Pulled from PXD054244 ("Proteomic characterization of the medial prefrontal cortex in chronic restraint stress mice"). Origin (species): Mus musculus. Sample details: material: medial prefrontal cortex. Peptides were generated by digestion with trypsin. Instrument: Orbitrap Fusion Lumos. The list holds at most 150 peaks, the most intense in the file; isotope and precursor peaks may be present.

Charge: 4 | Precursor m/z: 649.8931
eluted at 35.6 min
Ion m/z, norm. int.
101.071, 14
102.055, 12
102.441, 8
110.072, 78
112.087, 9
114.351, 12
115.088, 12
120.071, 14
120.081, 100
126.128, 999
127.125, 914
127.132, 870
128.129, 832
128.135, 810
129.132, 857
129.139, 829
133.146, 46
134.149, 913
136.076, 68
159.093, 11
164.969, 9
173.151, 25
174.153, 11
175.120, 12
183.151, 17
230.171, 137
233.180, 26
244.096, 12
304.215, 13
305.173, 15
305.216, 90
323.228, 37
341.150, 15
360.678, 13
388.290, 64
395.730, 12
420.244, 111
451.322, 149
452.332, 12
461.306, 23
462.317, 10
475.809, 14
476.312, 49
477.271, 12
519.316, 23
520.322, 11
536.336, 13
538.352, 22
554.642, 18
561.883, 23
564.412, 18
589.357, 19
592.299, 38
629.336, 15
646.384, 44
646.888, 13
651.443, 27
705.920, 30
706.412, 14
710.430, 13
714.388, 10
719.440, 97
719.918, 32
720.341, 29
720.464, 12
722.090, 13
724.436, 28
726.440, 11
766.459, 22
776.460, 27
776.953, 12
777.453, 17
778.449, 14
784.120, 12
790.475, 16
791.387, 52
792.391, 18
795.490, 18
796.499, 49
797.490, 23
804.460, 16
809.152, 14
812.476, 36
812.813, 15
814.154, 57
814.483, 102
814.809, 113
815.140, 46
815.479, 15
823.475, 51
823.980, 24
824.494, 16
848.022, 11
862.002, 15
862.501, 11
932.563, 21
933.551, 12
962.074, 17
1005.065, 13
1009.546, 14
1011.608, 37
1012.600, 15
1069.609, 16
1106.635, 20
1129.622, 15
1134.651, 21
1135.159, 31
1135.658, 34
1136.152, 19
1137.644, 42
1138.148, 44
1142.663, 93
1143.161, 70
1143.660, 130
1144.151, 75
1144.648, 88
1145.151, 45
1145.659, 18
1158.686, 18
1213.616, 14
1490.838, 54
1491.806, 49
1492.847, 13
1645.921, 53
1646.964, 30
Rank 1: (tmtpro)-DVK(tmtpro)PENFLIGRPGNK(tmtpro) [0.99]
Chemical formula: C99[13C]21H197N25[15N]6O31
Calculated monoisotopic mass: 2595.5318 Da
Share of listed intensity explained: 74%
Bonds covered: 10 of 14
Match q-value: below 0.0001
Species: Mus musculus
Residues whose order the peaks leave open: P4-E5, G10-R11, P12-N14
Annotated peaks:
451.322  y1
719.440  y4
932.563  y6
710.430  y10++
823.475  y12++
726.440  y14+++
420.244  b1
519.316  b2
476.312  b3++
589.357  b5++
646.384  b6++
719.918  b7++
776.460  b8++
824.494  b9-NH3++
341.150  internal-PEN
714.388  internal-PENFLI
102.055  immonium E
112.087  immonium R-NH3
120.081  immonium F
305.216  tag ion
126.128  tag reporter
127.125  tag reporter
127.132  tag reporter
128.129  tag reporter
128.135  tag reporter
129.132  tag reporter
129.139  tag reporter
133.146  tag reporter
134.149  tag reporter
520.322  b2 M+1
646.888  b6++ M+1
823.980  y12++ M+1